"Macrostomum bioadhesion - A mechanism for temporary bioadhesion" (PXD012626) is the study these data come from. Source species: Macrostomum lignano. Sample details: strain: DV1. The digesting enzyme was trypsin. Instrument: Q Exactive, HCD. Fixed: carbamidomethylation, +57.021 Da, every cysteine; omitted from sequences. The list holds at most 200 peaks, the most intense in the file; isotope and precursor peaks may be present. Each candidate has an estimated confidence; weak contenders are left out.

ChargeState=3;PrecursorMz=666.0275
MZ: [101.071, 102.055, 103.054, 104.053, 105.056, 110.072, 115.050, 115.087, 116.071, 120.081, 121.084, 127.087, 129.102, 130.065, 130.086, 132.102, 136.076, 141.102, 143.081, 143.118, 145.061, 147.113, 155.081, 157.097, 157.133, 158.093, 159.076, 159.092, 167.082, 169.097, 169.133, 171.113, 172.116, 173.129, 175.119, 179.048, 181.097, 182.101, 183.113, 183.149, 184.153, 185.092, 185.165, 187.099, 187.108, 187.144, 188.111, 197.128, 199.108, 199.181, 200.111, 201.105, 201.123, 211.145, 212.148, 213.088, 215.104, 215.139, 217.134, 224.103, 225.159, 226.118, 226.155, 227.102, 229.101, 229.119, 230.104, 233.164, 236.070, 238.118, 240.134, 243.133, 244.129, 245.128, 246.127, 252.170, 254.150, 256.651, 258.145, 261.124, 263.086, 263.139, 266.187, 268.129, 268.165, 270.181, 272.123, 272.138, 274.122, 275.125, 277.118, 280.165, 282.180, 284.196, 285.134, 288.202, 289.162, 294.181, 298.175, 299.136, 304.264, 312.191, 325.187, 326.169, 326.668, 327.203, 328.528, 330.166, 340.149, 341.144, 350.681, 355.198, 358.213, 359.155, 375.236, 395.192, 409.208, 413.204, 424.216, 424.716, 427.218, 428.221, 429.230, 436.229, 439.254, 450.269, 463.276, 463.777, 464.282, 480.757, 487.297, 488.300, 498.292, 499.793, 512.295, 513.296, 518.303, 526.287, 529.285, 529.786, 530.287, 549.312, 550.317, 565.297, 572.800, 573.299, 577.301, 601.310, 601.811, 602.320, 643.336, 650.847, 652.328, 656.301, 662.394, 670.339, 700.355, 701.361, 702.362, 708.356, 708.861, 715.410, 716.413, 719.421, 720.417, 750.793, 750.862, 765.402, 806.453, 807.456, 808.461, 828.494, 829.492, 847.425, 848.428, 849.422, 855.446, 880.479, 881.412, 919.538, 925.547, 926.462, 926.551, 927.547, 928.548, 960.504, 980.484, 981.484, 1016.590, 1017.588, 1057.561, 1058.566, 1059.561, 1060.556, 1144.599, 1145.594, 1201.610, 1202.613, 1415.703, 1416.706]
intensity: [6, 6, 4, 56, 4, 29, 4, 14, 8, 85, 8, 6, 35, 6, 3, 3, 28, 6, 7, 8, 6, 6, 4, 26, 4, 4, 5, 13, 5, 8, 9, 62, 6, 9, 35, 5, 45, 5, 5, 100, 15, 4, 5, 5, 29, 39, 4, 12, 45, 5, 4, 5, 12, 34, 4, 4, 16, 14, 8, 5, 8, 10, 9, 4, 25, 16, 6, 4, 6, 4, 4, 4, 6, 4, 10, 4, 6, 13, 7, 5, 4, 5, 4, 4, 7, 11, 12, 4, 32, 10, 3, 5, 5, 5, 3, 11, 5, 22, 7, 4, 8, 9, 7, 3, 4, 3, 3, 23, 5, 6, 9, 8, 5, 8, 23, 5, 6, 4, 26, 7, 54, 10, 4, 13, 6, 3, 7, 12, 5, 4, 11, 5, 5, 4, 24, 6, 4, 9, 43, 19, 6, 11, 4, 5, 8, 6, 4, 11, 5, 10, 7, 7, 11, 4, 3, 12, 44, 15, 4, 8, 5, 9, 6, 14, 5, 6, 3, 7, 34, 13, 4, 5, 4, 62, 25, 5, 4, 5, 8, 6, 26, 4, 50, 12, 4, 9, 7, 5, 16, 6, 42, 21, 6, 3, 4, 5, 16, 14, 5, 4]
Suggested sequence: VGLPTIDVGSPIFGMHSIR
Conf.: 0.99
Alternative assignments: none
Molecular formula: C90H146N24O25S
Calculated monoisotopic mass: 1995.0612 Da
Precursor mass error: -0.2 ppm
Cleavages seen: 15 of 18
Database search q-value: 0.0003
Measured neutral mass: 1995.061 Da
Order not fixed by the main ion series: V1-G2, P4-I6
Marked peaks: 104.053 imm M, 105.056 imm M M+1, 110.072 imm H, 120.081 imm F, 121.084 imm F M+1, 129.102 a2, 157.097 b2, 158.093 y1-NH3, 175.119 y1, 226.118 int. VGS-H2O, 244.129 int. VGS, 252.170 b3-H2O, 256.651 y4^2+, 268.165 int. GLP, 270.181 b3, 272.123 int. DVG, 280.165 int. SPI-H2O, 288.202 y2, 294.181 int. LPT-H2O, 298.175 int. SPI, 312.191 int. LPT, 330.166 int. TID, 350.681 y6^2+, 355.198 int. GSPI, 358.213 y3-NH3, 359.155 int. DVGS, 375.236 y3, 424.216 y7^2+, 424.716 y7^2+ M+1, 427.218 int. PTID, 428.221 int. PTID M+1, 450.269 b5-H2O, 480.757 y8^2+, 512.295 y4, 513.296 y4 M+1, 526.287 int. PTIDV, 529.285 y9^2+, 529.786 y9^2+ M+1, 530.287 y9^2+ M+2, 572.800 y10^2+, 573.299 y10^2+ M+1, 601.310 y11^2+, 601.811 y11^2+ M+1, 643.336 y5, 650.847 y12^2+, 700.355 y6, 701.361 y6 M+1, 702.362 y6 M+2, 708.356 y13^2+, 708.861 y13^2+ M+1, 847.425 y7, 848.428 y7 M+1, 855.446 y16-NH3^2+, 960.504 y8, 1057.561 y9, 1058.566 y9 M+1, 1059.561 y9 M+2, 1060.556 y9 M+3, 1144.599 y10, 1145.594 y10 M+1, 1201.610 y11, 1202.613 y11 M+1, 1415.703 y13, 1416.706 y13 M+1